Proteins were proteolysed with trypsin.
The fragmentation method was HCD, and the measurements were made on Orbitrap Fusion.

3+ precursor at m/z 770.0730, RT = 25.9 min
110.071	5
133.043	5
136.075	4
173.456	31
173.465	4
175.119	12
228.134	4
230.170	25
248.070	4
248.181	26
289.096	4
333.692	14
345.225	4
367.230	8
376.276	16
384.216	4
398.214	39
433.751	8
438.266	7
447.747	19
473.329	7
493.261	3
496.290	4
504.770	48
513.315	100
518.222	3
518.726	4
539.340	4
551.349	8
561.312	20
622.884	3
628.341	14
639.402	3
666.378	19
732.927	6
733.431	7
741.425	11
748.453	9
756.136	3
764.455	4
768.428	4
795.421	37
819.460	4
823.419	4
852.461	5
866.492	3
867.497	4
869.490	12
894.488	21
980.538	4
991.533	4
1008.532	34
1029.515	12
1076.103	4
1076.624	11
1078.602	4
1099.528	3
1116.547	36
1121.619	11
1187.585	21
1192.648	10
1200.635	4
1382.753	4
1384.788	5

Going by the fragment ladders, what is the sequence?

Precursor record: m/z 770.0730 | charge 3+ | neutral mass 2307.197 Da.

y series, C-terminal residue first, counted from water plus a proton (19.018):
y1 175.119: +156.101 = R
y3 345.225: +170.106 = a gap, perhaps A + V, or G + L/I
y5 513.315: +168.090 = a gap, perhaps A + P
y6 628.341: +115.026 = D
y7 741.425: +113.084 = L/I
y8 869.490: +128.065 = Q
y9 1029.515: +160.025 = C(+57.02)
y10 1116.547: +87.032 = S
y11 1187.585: +71.038 = A
Interval from the last y ion to the full peptide (MH+): 1120.62 = unidentified residues

Stepping through the b ions from the N-terminus, beginning from a proton (1.007):
b1 367.230: +366.223 = H with the terminal +229.16
b2 438.266: +71.036 = A
b3 551.349: +113.083 = L/I
b4 666.378: +115.029 = D
b5 795.421: +129.043 = E
b6 894.488: +99.067 = V
b7 1008.532: +114.044 = N
b8 1121.619: +113.087 = L/I
b9 1192.648: +71.029 = A

The steps fix [+229.1629]-HALDEVNLASC[+57.0215]QLD[168.090 Da][170.106 Da]R, where a mass stands for residues that they leave open. L = Leu or Ile.

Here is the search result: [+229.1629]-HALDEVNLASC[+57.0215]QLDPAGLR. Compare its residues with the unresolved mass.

168.090 Da is PA, whose residues add up to 168.090.
170.106 Da is GL, whose residues add up to 170.106.
The peptide's calculated mass is 2307.184 Da.

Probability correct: 99%
Fragment annotation: y1 = 175.119, y3 = 345.225, y5 = 513.315, y6 = 628.341, y7 = 741.425, y8 = 869.490, y9 = 1029.515, y10 = 1116.547, y11 = 1187.585, b1 = 367.230, b2 = 438.266, b3 = 551.349, b4 = 666.378, b4^2 = 333.692, b5 = 795.421, b5^2 = 398.214, b6 = 894.488, b6^2 = 447.747, b7 = 1008.532, b7^2 = 504.770, b8 = 1121.619, b8^2 = 561.312, b9 = 1192.648, y5-17 = 496.290, y8-17 = 852.461, y10-17 = 1099.528, a6 = 866.492, a7 = 980.538, NL internal = 228.134, SC[+57.0215] internal = 248.070, C[+57.0215]Q internal = 289.096, immonium H = 110.071, immonium C(cam) = 133.043, tag ion = 230.170